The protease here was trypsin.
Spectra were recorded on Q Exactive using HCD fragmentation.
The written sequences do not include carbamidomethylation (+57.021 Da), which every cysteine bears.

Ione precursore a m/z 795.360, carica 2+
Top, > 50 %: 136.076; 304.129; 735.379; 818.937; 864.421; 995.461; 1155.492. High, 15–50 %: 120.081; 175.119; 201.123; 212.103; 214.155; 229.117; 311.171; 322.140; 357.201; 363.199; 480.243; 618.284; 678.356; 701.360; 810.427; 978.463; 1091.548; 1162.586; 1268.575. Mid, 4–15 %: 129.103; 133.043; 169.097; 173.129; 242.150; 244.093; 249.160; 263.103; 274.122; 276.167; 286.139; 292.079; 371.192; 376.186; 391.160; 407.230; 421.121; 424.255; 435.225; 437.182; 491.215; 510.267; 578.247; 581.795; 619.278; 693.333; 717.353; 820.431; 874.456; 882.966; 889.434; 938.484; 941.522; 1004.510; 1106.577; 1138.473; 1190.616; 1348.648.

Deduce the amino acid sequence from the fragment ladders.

The neutral mass is 1588.705 Da for the 2+ precursor at m/z 795.360.

The y ladder begins at 19.018 (water plus a proton) and is read from the C-terminus:
y1 175.119: +156.101 = R
y2 276.167: +101.048 = T
y3 363.199: +87.032 = S
y4 510.267: +147.068 = F
y6 678.356: +168.089 = a gap that may be A + P (this step gives no order)
y7 735.379: +57.023 = G
y8 864.421: +129.042 = E
y9 995.461: +131.040 = M
y10 1155.492: +160.031 = C(+57.02)
y11 1268.575: +113.083 = L/I
From the final y ion to the whole peptide (MH+): 321.14 = a gap that this step does not resolve

b series read N-terminus first; origin at a proton (1.007):
b(n) 322.140: +321.133 = a gap that this step does not resolve
b(n) 435.225: +113.085 = L/I

These singly charged ions give only part of the sequence: [321.133 Da]LCMEG[168.089 Da]FSTR. L = Leu or Ile.

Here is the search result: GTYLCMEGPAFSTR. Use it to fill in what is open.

321.133 = GTY (calculated 321.132)
168.089 = PA (calculated 168.090)
Total: 1588.701 Da calculated, 1588.705 Da from the precursor.

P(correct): 0.99
Peaks accounted for: 175.119 y1+; 276.167 y2+; 363.199 y3+; 510.267 y4+; 678.356 y6+; 735.379 y7+; 864.421 y8+; 995.461 y9+; 1155.492 y10+; 578.247 y10++; 1268.575 y11+; 322.140 b3+; 435.225 b4+; 1138.473 y10-NH3+; 304.129 b3-H2O+; 407.230 a4+; 169.097 int. PA; 274.122 int. LC; 292.079 int. CM; 421.121 int. CME; 120.081 Imm-F; 133.043 Imm-C(cam); 136.076 Imm-Y